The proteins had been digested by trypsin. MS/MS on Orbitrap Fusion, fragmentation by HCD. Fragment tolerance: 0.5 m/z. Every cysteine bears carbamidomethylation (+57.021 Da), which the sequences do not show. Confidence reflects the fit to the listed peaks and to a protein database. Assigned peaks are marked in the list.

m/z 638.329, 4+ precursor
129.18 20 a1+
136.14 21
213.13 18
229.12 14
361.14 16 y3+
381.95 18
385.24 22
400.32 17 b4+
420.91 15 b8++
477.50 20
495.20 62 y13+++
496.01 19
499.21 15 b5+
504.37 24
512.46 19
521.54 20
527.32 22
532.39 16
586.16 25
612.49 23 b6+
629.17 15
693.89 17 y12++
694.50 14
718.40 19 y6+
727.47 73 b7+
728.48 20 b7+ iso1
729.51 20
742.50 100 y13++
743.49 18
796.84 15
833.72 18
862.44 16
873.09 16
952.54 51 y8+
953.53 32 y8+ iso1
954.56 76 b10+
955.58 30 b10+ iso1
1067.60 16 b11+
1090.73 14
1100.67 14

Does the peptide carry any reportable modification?
No, nothing to report.

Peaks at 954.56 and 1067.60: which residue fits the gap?
A difference of 113.04 is observed; it matches leucine or isoleucine (L/I), residue mass 113.08.

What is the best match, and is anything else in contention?
1) RGADVIDLGGLPDTAFPHLEDSVR [99%]

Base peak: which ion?
m/z 742.50 is labelled y13++, which refers to the last 13 residues (PDTAFPHLEDSVR), charge 2+.

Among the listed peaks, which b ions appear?
b4, b5, b6, b7, b8, b10 and b11.